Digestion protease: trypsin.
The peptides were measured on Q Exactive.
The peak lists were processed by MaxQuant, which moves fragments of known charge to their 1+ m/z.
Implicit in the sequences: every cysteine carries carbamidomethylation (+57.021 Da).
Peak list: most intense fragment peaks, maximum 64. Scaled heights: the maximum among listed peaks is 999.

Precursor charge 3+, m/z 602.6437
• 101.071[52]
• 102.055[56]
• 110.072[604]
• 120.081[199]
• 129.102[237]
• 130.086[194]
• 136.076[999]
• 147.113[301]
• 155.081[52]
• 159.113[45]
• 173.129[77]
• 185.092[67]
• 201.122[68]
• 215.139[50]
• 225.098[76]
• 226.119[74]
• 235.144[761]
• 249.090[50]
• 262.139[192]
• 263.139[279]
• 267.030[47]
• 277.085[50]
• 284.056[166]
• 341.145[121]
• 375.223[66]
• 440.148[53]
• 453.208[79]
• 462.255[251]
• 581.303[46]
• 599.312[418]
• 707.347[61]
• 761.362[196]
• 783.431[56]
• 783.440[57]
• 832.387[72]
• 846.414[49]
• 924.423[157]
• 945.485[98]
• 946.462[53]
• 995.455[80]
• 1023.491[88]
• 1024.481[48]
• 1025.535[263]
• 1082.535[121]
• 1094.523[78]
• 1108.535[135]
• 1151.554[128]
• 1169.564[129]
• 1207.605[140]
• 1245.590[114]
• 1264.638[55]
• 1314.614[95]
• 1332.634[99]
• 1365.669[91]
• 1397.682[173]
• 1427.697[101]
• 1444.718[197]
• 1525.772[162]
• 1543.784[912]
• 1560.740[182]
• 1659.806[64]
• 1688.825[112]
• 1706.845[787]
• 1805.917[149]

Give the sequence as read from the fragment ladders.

Precursor neutral mass is 1804.909 Da (m/z 602.6437, charge state 3+).

y ladder from the C-terminus, baseline water + proton = 19.018:
y1 147.113: +128.095 = K
y2 262.139: +115.026 = D
y3 375.223: +113.084 = L/I
y4 462.255: +87.032 = S
y5 599.312: +137.057 = H
y7 783.440: +184.128 = a gap that may be A + L/I (this step gives no order)
y(n) 1444.718: +661.278 = a gap that this step does not resolve
y(n) 1543.784: +99.066 = V
y(n) 1706.845: +163.061 = Y
Step from the last y ion to MH+: 99.07 = V

The b ladder begins at 1.007 (a proton) and is read from the N-terminus:
b2 263.139: +262.132 = a gap that may be V + Y (this step gives no order)
b(n) 1023.491: +760.352 = a gap that this step does not resolve
b(n) 1094.523: +71.032 = A
b(n) 1207.605: +113.082 = L/I
b(n) 1659.806: +452.201 = a gap that this step does not resolve
Beyond the last b ion, up to the whole peptide (MH+, less water): 128.10 = K

What the steps support is VYV[661.278 Da]ALHSLDK; they leave the rest open. L stands for leucine or isoleucine, which have the same mass.

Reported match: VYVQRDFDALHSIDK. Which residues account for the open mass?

- QRDFD: calculated 661.282, observed 661.278
The peptide's calculated mass is 1804.911 Da.

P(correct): 99%
Peak labels:
ion	m/z
y1	147.11
y2	262.14
y3	375.22
y4	462.26
y5	599.31
y7	783.44
y12	1444.72
y13	1543.78
y14	1706.85
b2	263.14
b8	1023.49
b9	1094.52
b10	1207.61
b14	1659.81
y1-H2O	129.10
y1-NH3	130.09
y5-H2O	581.30
y12-NH3	1427.70
y13-H2O	1525.77
y14-H2O	1688.83
b12-H2O^2	707.35
a2	235.14
precursor	1805.92
int. SI-CO	173.13
int. SI	201.12
int. HS	225.10
int. HSID	453.21
imm(Q)	101.07
imm(H)	110.07
imm(F)	120.08
imm(Y)	136.08